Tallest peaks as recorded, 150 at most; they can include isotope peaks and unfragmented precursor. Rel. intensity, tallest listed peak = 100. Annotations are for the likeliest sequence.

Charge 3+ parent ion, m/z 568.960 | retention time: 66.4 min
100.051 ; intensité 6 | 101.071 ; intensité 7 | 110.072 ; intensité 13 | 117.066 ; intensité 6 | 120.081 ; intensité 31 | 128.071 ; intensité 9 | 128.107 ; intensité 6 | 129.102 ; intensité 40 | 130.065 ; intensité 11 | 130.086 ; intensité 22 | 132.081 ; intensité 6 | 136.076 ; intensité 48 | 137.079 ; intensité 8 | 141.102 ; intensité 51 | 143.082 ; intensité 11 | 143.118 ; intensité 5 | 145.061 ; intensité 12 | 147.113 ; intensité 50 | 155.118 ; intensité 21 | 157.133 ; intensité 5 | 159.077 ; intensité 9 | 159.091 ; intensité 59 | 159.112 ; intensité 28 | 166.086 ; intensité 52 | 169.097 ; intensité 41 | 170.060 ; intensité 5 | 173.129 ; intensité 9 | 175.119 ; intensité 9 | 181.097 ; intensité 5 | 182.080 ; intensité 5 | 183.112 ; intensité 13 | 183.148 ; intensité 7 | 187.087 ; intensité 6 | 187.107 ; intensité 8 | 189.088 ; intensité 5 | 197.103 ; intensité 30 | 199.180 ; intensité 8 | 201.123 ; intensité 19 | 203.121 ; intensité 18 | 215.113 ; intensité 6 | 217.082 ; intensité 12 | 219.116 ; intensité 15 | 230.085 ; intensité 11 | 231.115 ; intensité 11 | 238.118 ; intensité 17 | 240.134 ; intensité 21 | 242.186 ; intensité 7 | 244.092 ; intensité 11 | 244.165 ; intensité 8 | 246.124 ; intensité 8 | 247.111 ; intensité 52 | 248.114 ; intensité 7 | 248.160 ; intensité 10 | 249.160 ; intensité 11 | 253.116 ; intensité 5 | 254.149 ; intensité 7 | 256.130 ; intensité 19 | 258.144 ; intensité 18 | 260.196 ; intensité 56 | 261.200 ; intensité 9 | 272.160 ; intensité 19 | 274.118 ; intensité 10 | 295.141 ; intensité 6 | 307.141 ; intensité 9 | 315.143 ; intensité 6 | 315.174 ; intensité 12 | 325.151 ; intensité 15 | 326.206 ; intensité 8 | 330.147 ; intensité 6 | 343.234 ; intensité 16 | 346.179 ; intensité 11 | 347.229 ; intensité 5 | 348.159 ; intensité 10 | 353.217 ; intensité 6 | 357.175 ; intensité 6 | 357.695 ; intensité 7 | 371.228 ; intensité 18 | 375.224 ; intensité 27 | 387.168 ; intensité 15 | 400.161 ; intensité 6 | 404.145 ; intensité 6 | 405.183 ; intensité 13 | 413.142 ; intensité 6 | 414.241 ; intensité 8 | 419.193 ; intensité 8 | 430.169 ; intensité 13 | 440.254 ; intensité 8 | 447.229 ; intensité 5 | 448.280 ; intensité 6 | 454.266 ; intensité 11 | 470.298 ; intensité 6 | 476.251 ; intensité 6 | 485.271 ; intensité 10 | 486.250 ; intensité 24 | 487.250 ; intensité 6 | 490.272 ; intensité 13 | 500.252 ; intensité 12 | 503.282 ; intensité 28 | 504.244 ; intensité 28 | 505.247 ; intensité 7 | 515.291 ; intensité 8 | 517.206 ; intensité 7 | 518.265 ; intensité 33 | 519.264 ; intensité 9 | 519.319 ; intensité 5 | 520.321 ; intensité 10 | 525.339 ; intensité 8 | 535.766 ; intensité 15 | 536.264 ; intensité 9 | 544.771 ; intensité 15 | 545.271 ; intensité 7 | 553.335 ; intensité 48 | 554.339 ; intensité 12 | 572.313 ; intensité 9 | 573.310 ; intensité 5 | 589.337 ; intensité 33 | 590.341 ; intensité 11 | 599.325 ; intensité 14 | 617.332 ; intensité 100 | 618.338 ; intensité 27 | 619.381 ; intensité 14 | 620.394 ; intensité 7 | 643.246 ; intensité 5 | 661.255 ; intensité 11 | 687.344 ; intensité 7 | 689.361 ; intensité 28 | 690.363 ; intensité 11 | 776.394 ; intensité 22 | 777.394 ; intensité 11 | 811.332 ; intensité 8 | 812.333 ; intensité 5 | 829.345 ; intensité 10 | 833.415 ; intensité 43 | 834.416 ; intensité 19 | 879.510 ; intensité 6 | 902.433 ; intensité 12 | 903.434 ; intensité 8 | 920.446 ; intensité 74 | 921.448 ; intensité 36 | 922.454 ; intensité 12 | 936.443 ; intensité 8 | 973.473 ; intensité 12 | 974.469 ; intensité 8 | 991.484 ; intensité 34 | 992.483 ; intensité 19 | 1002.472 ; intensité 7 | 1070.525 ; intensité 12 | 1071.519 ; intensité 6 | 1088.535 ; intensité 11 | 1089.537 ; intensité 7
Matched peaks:
147.113	y1 +K
260.196	y2 +L
375.224	y3 +D
503.282	y4 +Q
689.361	y5 +W
776.394	y6 +S
833.415	y7 +G
920.446	y8 +S
991.484	y9 +A
1088.535	y10 +P
544.771	y10²⁺
247.111	b2 +VM[Oxidation]
346.179	b3 +V
447.229	b4 +T
504.244	b5 +G
617.332	b6 +L
129.102	y1-H2O
130.086	y1-NH3
242.186	y2-H2O
485.271	y4-H2O
486.250	y4-NH3
902.433	y8-H2O
973.473	y9-H2O
1070.525	y10-H2O
535.766	y10-H2O²⁺
183.112	b2-CH4SO
553.335	b6-CH4SO
599.325	b6-H2O
219.116	a2
476.251	a5
589.337	a6
117.066	internal-SG-CO
141.102	internal-PA-CO
145.061	internal-SG
159.077	internal-TG
169.097	internal-PA
173.129	internal-VT-CO
201.123	internal-VT
238.118	internal-PAS-H2O
240.134	internal-VTG-H2O
244.092	internal-QD
246.124	internal-SW-CO
254.149	internal-TGL-H2O
256.130	internal-PAS
258.144	internal-VTG
272.160	internal-TGL
274.118	internal-SW
315.143	internal-WQ
330.147	internal-M[Oxidation]VT-H2O
348.159	internal-M[Oxidation]VT
357.175	internal-QDL
371.228	internal-VTGL
405.183	internal-M[Oxidation]VTG
430.169	internal-WQD
517.206	internal-SWQD
101.071	imm(Q)
159.091	imm(W)
248.114	b2 isotope
261.200	y2 isotope
487.250	y4-NH3 isotope
505.247	b5 isotope
536.264	y10-H2O²⁺ isotope
545.271	y10²⁺ isotope
554.339	b6-CH4SO isotope
590.341	a6 isotope
618.338	b6 isotope
690.363	y5 isotope
777.394	y6 isotope
834.416	y7 isotope
903.434	y8-H2O isotope
921.448	y8 isotope
922.454	y8 2nd isotope
974.469	y9-H2O isotope
992.483	y9 isotope
1089.537	y10 isotope
Candidate peptides:
- VM[Oxidation]VTGLPASGSWQDLK: very strong
Molecular formula: C75H121N19O24S
Explained intensity: 65%
From protein: LD40489p (SF2, Q9V3W7)
Residues: 117-132
Species: Drosophila melanogaster
Residues the ladder does not order: V1-M2

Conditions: The sample is from Drosophila melanogaster. Protein digestion was performed with trypsin. Fragmentation by HCD; spectra measured on Q Exactive.